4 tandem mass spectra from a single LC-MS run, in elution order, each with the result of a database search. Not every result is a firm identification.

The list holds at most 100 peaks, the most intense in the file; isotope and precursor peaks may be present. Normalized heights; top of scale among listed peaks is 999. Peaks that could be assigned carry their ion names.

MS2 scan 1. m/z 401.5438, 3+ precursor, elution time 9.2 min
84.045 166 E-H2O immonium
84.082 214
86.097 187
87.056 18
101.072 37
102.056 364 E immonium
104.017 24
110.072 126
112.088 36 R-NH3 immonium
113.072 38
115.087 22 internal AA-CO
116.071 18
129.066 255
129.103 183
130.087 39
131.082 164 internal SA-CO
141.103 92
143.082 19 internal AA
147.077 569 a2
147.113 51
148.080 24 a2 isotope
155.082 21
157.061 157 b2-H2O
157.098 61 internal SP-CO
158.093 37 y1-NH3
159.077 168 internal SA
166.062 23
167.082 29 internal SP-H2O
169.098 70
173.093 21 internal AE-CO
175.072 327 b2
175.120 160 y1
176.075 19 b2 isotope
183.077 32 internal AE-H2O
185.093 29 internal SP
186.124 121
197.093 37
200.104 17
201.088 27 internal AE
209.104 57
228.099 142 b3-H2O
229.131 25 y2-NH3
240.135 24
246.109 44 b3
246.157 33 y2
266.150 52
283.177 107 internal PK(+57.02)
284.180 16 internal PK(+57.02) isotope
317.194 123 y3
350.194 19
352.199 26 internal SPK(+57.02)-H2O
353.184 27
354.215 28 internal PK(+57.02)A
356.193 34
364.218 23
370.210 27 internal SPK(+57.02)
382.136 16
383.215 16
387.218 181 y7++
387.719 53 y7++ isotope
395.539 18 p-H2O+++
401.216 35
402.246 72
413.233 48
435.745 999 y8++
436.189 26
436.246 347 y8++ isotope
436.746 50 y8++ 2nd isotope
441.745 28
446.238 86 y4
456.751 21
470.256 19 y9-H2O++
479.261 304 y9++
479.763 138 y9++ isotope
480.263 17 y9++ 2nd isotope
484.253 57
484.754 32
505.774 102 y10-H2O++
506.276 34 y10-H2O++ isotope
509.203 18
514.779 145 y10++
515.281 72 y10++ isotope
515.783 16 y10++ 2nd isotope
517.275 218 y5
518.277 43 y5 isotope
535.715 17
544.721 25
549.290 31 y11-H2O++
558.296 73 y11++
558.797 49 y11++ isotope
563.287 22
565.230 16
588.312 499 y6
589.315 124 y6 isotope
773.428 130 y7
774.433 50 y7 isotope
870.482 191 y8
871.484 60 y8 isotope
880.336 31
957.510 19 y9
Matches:
1) SSASPK(+57.02)AAEAAR (90%)
PTMs: carbamidomethylation on K6
Molecular formula: C48H83N17O19
Monoisotopic mass: 1201.6051 Da
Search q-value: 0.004
Observed mass: 1201.610 Da

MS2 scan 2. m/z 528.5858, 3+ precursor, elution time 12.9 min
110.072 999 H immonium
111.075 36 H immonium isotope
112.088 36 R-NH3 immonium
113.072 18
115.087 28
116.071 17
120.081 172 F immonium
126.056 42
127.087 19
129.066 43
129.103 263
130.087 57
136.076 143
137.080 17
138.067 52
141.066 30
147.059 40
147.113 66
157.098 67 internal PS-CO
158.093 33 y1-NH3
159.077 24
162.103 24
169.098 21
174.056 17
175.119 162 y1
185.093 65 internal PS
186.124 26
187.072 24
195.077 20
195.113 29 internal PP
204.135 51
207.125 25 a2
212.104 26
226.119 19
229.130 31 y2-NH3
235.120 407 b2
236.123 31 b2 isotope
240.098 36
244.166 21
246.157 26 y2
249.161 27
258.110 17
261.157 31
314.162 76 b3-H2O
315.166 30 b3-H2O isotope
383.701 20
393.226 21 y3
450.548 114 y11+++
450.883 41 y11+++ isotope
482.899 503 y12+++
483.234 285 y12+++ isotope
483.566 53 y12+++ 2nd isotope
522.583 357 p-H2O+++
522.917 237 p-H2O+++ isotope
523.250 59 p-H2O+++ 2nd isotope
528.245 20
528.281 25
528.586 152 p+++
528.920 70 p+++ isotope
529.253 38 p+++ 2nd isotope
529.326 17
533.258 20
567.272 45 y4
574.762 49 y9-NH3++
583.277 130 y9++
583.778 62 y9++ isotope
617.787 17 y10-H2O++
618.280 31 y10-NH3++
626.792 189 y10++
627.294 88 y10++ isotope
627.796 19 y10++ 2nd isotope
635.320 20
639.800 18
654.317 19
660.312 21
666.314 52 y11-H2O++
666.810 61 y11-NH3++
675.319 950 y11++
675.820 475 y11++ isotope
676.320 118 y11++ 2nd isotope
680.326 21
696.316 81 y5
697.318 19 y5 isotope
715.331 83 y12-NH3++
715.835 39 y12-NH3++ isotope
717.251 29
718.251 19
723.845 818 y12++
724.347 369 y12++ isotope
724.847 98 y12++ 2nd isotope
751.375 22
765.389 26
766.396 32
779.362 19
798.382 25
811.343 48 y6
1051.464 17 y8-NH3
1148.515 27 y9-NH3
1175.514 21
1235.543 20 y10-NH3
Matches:
1) HPPSPTRDEC(+71.04)FAR (90%)
PTMs: propionamide on C10
Molecular formula: C67H102N22O21S
Monoisotopic mass: 1582.7311 Da
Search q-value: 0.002
Observed mass: 1582.736 Da

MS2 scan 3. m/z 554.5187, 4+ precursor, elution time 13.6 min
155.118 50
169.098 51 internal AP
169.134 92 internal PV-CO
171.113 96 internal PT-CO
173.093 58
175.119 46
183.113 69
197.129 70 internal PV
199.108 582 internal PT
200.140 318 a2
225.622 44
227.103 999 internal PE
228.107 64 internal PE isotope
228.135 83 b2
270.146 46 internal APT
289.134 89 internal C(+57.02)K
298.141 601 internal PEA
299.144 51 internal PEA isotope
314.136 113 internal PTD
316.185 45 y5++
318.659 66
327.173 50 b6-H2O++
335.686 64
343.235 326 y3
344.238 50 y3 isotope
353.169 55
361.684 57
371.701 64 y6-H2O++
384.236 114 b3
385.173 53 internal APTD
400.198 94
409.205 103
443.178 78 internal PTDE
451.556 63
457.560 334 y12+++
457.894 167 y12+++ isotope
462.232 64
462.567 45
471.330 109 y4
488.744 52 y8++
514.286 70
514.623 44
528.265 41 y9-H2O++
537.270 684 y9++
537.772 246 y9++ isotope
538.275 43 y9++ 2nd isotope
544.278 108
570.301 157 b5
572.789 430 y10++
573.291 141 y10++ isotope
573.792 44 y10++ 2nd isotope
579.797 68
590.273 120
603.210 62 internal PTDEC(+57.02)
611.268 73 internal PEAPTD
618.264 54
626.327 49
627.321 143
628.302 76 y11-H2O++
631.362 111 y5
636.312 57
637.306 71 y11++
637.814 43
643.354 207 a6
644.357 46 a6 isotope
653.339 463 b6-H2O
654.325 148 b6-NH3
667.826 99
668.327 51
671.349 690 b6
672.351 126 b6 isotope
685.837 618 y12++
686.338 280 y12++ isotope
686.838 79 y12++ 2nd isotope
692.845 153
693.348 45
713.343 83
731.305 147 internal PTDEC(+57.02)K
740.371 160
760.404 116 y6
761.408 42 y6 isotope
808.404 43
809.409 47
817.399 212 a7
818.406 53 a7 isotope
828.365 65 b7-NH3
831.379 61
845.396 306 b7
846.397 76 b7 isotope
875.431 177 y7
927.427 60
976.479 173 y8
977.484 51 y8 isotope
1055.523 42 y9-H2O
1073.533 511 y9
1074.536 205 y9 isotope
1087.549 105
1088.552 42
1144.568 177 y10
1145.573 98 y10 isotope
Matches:
1) NLREGTC(+71.04)PEAPTDEC(+57.02)KPVK (90%)
PTMs: propionamide on C7 and carbamidomethylation on C15
Molecular formula: C91H151N27O33S2
Monoisotopic mass: 2214.0409 Da
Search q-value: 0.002
Observed mass: 2214.046 Da

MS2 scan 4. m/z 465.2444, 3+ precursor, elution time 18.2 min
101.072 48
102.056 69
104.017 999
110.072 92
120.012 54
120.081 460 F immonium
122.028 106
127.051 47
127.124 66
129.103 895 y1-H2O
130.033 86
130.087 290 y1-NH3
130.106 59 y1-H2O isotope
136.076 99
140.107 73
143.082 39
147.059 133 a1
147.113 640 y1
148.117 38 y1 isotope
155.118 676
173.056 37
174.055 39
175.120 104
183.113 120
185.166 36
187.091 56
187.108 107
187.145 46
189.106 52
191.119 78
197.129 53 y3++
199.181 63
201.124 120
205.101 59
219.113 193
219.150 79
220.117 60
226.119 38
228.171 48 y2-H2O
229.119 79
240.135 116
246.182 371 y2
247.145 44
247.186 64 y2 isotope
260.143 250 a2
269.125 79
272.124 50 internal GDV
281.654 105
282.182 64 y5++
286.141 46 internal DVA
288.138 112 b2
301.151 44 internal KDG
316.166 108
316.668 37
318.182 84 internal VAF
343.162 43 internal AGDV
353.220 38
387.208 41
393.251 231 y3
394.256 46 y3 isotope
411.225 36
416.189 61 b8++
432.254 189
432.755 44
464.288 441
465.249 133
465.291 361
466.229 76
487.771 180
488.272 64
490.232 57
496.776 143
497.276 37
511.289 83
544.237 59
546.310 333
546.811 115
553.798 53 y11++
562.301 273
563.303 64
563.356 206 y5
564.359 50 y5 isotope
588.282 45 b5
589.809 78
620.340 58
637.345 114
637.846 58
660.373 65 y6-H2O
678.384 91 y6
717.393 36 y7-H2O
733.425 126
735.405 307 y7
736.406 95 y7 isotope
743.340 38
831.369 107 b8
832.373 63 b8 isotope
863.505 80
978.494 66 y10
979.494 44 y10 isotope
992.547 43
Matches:
1) C(+71.04)LKDGAGDVAFVK (70%)
Observed mass: 1392.711 Da

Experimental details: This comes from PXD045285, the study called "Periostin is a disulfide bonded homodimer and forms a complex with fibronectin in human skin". Source species: Homo sapiens. Conditions of this sample: material: pulmonary fibroblasts; fraction: gel band 7; extract: silver-stained gel band, in-gel tryptic digest. Protein digestion was performed with trypsin. Tandem mass spectra were obtained on Orbitrap Eclipse by means of HCD fragmentation.